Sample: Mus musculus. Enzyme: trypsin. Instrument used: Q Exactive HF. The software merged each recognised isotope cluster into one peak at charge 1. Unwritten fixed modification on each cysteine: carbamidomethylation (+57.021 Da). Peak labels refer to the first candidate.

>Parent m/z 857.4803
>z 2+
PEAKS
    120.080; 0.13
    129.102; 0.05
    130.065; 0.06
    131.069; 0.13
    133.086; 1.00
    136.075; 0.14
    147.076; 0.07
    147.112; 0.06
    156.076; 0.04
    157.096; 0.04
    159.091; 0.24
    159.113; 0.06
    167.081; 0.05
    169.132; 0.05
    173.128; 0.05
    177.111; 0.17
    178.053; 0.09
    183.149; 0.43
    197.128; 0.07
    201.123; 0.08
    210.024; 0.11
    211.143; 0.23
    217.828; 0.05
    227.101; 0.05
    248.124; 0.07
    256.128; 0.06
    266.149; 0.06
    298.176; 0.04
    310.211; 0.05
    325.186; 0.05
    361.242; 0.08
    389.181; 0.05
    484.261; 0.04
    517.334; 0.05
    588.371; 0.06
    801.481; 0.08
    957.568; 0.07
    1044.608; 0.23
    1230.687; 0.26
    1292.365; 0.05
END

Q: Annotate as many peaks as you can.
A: [(147.112, "y1"), (361.242, "y3"), (517.334, "y5"), (588.371, "y6"), (801.481, "y8"), (957.568, "y10"), (1044.608, "y11"), (1230.687, "y12"), (129.102, "y1-H2O"), (256.128, "b3-H2O"), (147.076, "a2"), (310.211, "int VPI"), (159.091, "immonium W")]

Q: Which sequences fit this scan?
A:
#1 SSVPIWSGVNVAGVTLK [confident, 99%]

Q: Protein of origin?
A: L-lactate dehydrogenase C chain (Ldhc, P00342), residues 196 to 212.

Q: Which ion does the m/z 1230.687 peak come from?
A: You are looking at y12 at m/z 1230.687, which corresponds to the last 12 residues (WSGVNVAGVTLK), charge 1+.

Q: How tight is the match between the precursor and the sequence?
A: Error in ppm: 0.0 (calculated m/z 857.4803).